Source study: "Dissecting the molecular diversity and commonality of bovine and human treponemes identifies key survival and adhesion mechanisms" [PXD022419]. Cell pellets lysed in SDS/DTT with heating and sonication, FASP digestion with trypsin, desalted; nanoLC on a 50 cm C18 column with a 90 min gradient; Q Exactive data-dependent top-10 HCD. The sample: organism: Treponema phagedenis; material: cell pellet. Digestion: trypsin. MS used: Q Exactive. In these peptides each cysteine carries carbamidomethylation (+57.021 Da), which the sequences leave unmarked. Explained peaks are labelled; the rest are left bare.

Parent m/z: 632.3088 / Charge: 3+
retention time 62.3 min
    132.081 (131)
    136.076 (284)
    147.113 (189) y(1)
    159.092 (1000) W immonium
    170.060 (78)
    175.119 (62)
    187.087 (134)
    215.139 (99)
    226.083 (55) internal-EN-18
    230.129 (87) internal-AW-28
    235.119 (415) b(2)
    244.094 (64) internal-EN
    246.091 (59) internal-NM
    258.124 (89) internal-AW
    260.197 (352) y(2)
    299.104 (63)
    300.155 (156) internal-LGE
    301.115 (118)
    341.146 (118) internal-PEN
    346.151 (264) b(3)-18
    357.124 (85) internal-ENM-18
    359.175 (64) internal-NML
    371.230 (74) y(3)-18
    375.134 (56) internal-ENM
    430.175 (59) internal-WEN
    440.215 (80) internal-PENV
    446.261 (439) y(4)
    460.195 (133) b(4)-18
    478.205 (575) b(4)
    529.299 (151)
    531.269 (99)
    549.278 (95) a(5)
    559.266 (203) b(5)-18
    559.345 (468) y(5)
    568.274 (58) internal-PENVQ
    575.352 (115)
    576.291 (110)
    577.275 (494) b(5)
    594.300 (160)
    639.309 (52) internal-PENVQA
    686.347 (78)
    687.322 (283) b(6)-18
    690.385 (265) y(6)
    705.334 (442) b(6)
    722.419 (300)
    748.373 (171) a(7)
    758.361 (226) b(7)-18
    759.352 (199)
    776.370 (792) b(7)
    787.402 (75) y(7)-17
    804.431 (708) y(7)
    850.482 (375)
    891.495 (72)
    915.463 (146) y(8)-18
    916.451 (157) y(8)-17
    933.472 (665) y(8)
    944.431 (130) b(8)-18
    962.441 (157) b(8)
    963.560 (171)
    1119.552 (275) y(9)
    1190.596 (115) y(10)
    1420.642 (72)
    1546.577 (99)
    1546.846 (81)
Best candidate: HPENVQAWENMLGELK
Assignment confidence: secure, 99%
PTMs: none | Elemental formula: C83H127N23O26S | Explained intensity: 77% | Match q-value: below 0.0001 | Precursor neutral mass: 1893.905 Da | Stretches of unproven order: H1-P2, E3-N4, G13-E14